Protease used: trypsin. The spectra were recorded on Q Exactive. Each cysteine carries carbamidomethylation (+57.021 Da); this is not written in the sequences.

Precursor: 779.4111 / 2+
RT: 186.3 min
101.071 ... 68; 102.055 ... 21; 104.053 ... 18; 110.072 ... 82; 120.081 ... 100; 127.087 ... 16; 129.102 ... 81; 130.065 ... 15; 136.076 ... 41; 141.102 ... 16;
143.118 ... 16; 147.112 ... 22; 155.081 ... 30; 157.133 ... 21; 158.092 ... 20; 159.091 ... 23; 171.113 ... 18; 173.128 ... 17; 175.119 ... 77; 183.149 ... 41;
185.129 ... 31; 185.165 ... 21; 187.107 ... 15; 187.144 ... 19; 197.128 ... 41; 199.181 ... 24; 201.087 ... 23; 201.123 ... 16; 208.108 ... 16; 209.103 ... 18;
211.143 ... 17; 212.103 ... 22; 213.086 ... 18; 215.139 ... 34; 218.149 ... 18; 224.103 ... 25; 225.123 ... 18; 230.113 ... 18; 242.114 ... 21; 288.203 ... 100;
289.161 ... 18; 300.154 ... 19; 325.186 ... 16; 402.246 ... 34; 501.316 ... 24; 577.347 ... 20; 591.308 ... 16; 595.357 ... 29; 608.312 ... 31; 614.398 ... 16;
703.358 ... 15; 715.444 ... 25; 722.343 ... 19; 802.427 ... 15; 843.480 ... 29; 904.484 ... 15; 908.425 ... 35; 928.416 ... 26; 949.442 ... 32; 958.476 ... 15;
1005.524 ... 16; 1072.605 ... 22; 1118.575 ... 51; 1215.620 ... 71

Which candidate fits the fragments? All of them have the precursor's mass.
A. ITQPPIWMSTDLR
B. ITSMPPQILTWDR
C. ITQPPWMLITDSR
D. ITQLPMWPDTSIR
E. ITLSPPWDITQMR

Best fit: A
How many b and y ions does each candidate match? 9 for A, 2 for B, 6 for C, 6 for D and 3 for E.

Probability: 99%
Fragment ions: Q immonium = 101.071; M immonium = 104.053; y(1)-NH3 = 158.092; W immonium = 159.091; y(1) = 175.119; a(2) = 187.144; b(2)-H2O = 197.128; b(2) = 215.139; y(2) = 288.203; b(3)-H2O = 325.186; y(5) = 591.308; y(10)^2 = 608.312; y(6) = 722.343; y(7) = 908.425; y(9) = 1118.575; y(10) = 1215.620